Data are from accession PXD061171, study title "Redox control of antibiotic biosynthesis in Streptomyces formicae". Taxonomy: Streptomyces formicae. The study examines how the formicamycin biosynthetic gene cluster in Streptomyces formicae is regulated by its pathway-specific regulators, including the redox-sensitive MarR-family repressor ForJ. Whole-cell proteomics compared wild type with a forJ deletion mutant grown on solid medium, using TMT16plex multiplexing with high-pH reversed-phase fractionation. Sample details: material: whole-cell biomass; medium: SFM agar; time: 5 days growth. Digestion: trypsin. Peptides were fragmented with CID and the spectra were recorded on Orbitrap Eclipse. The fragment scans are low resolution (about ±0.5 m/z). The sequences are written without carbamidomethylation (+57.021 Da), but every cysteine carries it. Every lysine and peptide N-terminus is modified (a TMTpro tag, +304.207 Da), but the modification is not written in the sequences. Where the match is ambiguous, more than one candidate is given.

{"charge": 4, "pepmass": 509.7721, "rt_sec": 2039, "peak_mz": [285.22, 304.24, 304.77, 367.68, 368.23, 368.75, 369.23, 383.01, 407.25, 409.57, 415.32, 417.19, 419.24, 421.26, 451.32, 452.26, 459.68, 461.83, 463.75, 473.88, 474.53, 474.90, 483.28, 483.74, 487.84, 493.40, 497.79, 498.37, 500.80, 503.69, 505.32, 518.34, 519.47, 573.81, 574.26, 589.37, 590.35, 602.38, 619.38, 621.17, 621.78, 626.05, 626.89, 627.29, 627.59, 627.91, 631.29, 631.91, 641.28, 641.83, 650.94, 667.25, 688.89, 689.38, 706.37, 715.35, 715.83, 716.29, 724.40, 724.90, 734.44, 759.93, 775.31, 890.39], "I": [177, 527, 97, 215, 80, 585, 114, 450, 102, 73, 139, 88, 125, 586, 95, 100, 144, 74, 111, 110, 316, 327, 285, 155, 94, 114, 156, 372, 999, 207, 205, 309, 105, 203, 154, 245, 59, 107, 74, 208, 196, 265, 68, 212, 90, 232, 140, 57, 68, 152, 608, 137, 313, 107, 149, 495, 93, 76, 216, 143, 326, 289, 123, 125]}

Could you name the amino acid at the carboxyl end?
Arginine [R].

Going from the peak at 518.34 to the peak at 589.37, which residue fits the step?
Here the gap is 71.03, a match for alanine (A) with its residue mass of 71.04.

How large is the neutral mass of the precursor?
The value is 2035.059 Da, the product of (m/z − 1.00728) and 4.

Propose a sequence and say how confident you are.
GGVAADDHSADEKR
Posterior probability: 0.99

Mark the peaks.
- y2^2+, 304.24
- y3^2+, 368.75
- y7^3+, 383.01
- b2, 419.24
- y8^3+, 421.26
- y5^2+, 461.83
- b3, 518.34
- b3 isotope, 519.47
- y7^2+, 573.81
- b4, 589.37
- y8^2+, 631.29
- b11^2+, 650.94
- y9^2+, 688.89
- b12^2+, 715.35
- y10^2+, 724.40
- y11^2+, 759.93
- b6, 775.31
- b7, 890.39

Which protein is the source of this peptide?
Putrescine ABC transporter putrescine-binding protein PotF (KY5_5823, A0A291QGL0), residues 64 to 77.

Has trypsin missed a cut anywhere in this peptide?
The missed-cleavage count is 1, with no cut after K13.

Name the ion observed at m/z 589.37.
m/z 589.37 corresponds to b4, i.e. the first 4 residues (GGVA), charge 1+.